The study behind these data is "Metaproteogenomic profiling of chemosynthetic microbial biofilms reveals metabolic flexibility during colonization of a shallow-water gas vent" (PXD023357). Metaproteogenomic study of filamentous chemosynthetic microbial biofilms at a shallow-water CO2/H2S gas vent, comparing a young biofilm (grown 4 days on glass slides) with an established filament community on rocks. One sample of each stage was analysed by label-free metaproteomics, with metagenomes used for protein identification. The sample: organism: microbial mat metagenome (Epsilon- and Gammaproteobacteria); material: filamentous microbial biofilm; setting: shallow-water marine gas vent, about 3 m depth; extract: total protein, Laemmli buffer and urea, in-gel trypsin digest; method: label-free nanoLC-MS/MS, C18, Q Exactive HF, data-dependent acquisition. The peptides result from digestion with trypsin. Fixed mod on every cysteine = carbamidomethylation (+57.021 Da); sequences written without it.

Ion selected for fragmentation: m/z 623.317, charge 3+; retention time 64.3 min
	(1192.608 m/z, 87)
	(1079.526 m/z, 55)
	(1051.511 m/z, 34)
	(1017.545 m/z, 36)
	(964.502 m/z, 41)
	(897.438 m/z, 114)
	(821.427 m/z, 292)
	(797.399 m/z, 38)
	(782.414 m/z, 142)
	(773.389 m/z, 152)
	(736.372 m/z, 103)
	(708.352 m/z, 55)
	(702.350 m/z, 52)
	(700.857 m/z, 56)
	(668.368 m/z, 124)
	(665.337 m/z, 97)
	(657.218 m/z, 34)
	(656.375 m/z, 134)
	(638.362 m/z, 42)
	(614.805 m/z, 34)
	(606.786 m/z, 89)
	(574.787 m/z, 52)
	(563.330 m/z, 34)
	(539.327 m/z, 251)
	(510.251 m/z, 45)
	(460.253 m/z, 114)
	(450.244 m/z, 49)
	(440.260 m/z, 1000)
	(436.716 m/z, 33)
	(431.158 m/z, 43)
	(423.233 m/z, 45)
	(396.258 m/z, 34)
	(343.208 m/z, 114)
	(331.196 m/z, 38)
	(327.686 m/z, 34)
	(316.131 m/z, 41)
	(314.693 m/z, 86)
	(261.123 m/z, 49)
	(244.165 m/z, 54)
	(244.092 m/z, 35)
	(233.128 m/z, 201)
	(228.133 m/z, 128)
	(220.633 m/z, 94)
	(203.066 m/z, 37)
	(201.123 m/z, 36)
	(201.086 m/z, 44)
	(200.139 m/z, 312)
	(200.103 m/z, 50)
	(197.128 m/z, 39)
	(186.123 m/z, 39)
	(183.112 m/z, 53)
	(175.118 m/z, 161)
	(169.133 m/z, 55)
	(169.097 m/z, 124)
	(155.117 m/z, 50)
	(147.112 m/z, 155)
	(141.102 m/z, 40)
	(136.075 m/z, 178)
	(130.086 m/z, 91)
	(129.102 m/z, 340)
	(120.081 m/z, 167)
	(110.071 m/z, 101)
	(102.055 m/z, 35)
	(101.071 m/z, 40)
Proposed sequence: PYKAPVPAM(+15.99)DNEVPPAR (confidence 0.95)
Modifications: oxidation on M9
Formula: C83H130N22O25S
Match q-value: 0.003
Observed mass: 1866.929 Da
Residues the ladder does not order: P1-Y2, K3-A4, P5-V6, P7-M9, P15-A16
Ions assigned: 440.260 (y4), 200.139 (internal KA), 539.327 (y5), 233.128 (a2), 136.075 (immonium Y), 175.118 (y1), 782.414 (y7), 656.375 (b6), 169.097 (internal AP), 668.368 (y6), 343.208 (y3), 460.253 (b4), 897.438 (y8), 220.633 (y4++), 606.786 (y11++), 169.133 (internal PV-CO), 574.787 (y11-CH4SO++), 261.123 (b2), 423.233 (y4-NH3), 431.158 (internal PAM(+15.99)D), 638.362 (b6-H2O), 316.131 (internal PAM(+15.99)), 141.102 (internal AP-CO), 197.128 (internal PV), 244.092 (internal NE), 102.055 (immonium E), 1051.511 (y10-CH4SO), 396.258 (internal KAPV)